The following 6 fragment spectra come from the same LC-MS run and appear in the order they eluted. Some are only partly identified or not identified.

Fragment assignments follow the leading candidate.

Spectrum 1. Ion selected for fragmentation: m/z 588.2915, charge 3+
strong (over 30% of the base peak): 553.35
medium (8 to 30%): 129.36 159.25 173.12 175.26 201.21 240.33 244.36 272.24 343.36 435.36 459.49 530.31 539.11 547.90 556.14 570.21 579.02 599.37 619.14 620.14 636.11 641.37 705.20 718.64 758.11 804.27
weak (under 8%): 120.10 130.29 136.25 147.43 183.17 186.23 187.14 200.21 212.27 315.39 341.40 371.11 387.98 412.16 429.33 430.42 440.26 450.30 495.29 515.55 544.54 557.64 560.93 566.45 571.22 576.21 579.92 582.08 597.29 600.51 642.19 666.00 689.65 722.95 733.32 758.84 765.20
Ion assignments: none made
Match: unassigned

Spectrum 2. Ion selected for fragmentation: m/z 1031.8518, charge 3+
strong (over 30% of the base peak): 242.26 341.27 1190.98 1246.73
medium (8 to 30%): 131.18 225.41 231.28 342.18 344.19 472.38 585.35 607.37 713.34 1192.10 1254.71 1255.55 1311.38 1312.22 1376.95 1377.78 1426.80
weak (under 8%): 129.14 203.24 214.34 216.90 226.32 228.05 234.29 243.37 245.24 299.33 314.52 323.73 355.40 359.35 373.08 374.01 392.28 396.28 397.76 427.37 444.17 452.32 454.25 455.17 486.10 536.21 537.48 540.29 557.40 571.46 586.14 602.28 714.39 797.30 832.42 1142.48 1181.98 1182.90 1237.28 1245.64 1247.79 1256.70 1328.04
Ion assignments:
| m/z | ion |
|---|---|
| 1190.98 | y23 2+ |
| 242.26 | b2 |
| 341.27 | b3 |
| 472.38 | b4 |
| 1255.55 | y24 2+ |
| 1376.95 | y26 2+ |
| 1254.71 | b11 |
| 585.35 | b5 |
| 713.34 | b6 |
| 1426.80 | y27 2+ |
| 607.37 | y7 |
| 832.42 | y9 |
| 234.29 | y2 |
| 392.28 | y4 |
| 454.25 | b4-H2O |
| 557.40 | a5 |
| 129.14 | y1-H2O |
| 714.39 | b6 isotope |
Match: LQVMIQPSEDIVRPEN(deam)GPEQPQAGSSASK
Estimated probability: 55%
Runners-up: LQVMIQPSEDIVRPENGPEQPQAGSSASK picked at isotope +1 (prob. 25%); LQVMIQPSEDIVRPENGPEQ(deam)PQAGSSASK (prob. 5%)

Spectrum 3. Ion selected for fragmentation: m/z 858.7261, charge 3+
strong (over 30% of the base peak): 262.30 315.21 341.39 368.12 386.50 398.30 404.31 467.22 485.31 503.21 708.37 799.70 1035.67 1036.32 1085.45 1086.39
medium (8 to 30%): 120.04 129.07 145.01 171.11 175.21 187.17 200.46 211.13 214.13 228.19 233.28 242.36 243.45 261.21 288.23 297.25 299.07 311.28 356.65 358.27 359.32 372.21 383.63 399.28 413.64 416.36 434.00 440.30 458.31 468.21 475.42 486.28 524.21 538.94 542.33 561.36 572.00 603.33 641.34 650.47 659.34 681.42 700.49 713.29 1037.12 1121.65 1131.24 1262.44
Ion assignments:
| m/z | ion |
|---|---|
| 404.31 | b5 |
| 708.37 | y6 |
| 1085.45 | y19 2+ |
| 262.30 | y2 |
| 315.21 | b4-H2O |
| 1036.32 | y18 2+ |
| 799.70 | y13 2+ |
| 503.21 | b6 |
| 641.34 | b8-H2O |
| 659.34 | b8 |
| 700.49 | y11 2+ |
| 175.21 | y1 |
| 416.36 | y4-H2O |
| 1262.44 | y10 |
| 145.01 | b2 |
| 120.04 | F immonium |
| 542.33 | b7-H2O |
| 214.13 | b3-H2O |
Match: SGSTAVGVMVSPTHMYFINC(cam)GDSR picked at isotope +1
Estimated probability: 90%

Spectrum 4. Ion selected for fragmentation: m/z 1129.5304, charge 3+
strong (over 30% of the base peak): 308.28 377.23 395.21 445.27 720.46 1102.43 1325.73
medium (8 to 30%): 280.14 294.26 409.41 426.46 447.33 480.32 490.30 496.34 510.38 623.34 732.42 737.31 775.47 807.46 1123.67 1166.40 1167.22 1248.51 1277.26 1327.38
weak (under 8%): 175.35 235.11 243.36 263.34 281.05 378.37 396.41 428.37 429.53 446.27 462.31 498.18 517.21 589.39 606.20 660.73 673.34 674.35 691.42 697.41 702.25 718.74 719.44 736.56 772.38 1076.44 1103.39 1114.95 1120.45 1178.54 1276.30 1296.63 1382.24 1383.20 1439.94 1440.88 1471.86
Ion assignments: none made
Match: unknown

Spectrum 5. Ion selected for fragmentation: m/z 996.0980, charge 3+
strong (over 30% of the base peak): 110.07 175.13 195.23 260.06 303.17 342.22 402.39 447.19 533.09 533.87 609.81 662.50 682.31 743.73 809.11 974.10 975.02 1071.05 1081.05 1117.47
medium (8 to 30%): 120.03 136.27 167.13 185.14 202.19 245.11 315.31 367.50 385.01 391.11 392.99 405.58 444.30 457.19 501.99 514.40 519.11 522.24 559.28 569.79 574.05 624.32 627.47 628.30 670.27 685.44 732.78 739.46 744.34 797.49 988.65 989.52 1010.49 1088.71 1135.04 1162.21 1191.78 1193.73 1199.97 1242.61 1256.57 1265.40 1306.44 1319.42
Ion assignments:
| m/z | ion |
|---|---|
| 110.07 | H immonium |
| 195.23 | b2 |
| 662.50 | y5 |
| 175.13 | y1 |
| 402.39 | y3 |
| 533.09 | y4 |
| 1117.47 | b10-NH3 or y19-H2O 2+ |
| 342.22 | b3 |
| 303.17 | y2 |
| 457.19 | b4 |
| 1088.71 | b19 2+ |
| 988.65 | b17 2+ |
| 797.49 | y13 2+ |
| 167.13 | a2 |
| 1199.97 | y20 2+ |
| 1162.21 | b20 2+ |
| 120.03 | F immonium |
| 367.50 | b6 2+ |
| 744.34 | b13-H2O 2+ |
Match: HGM(ox)DEFISSNPC(cam)NFDHASLFEMVQR picked at isotope +2
Estimated probability: 70%
Runners-up: HGM(ox)DEFISSN(deam)PC(cam)NFDHASLFEMVQR picked at isotope +1 (prob. 25%)

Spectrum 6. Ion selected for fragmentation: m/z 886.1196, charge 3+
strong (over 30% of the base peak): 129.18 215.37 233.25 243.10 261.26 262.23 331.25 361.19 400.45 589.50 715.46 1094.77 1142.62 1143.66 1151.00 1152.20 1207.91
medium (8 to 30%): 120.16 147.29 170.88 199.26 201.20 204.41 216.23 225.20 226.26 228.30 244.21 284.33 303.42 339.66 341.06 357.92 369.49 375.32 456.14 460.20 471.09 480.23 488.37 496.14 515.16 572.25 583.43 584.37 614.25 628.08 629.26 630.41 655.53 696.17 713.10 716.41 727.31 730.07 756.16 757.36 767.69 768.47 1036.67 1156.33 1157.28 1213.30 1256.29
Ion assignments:
| m/z | ion |
|---|---|
| 215.37 | a2 |
| 243.10 | b2 |
| 1151.00 | y19 2+ |
| 262.23 | y2 |
| 361.19 | y3 |
| 1207.91 | y20 2+ |
| 129.18 | y1-H2O |
| 589.50 | y5 |
| 225.20 | b2-H2O |
| 120.16 | F immonium |
| 488.37 | y8 2+ |
| 147.29 | y1 |
| 460.20 | y4 |
| 572.25 | y5-NH3 |
Match: ELINNELSHFLEEIKEQ(deam)EVVDK
Estimated probability: 45%
Runners-up: ELIN(deam)NELSHFLEEIKEQEVVDK (prob. 25%); ELINNELSHFLEEIKEQEVVDK picked at isotope +1 (prob. 15%); ELINN(deam)ELSHFLEEIKEQEVVDK (prob. 5%)

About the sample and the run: Biological source: Mus musculus. Conditions of this sample: material: retina; genotype: RhoP23H/WT heterozygous; health: retinitis pigmentosa model (autosomal dominant). Proteins were proteolysed with trypsin. Mass spectrometer: Orbitrap Fusion Lumos. Fragmentation method: HCD. The fragment scans are low resolution (about ±0.5 m/z).